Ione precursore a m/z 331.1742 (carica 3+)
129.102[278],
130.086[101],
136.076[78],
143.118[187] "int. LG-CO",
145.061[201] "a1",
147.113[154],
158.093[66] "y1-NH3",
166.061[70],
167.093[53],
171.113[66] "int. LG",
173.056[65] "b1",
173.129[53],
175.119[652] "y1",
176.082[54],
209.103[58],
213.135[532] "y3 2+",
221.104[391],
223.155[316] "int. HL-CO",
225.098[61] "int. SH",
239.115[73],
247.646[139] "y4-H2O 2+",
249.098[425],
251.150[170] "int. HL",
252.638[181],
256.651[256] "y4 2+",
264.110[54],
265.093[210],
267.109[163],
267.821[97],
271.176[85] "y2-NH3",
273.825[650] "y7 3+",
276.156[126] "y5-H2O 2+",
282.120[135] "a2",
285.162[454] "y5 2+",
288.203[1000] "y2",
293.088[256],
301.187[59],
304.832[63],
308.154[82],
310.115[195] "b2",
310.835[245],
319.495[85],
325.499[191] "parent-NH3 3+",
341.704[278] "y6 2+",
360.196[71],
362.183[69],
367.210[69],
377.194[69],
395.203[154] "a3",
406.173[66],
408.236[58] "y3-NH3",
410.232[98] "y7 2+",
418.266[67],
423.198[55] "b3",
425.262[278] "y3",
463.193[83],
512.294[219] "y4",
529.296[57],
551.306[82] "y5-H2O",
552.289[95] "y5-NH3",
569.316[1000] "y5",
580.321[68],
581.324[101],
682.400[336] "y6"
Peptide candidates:
1. (+43.01)-EHLGSHIR - high
Molecular formula: C41H66N16O13; Theoretical neutral mass: 990.4995 Da; Error: +1.3 ppm; Explained intensity: 67%; Cleavages seen: 7 of 7; Protein's organism: Homo sapiens; Measured neutral mass: 990.501 Da; Order not fixed by the main ion series: none

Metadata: Species: Homo sapiens. Conditions of this sample: clinical group: histologically normal; time: adult; material: natural killer cells; extract: basic reversed-phase peptide fractionation; method: basic reversed-phase fractionation, LTQ Orbitrap Elite; fraction: 20. The sample was digested using trypsin. Fragmentation was done with HCD.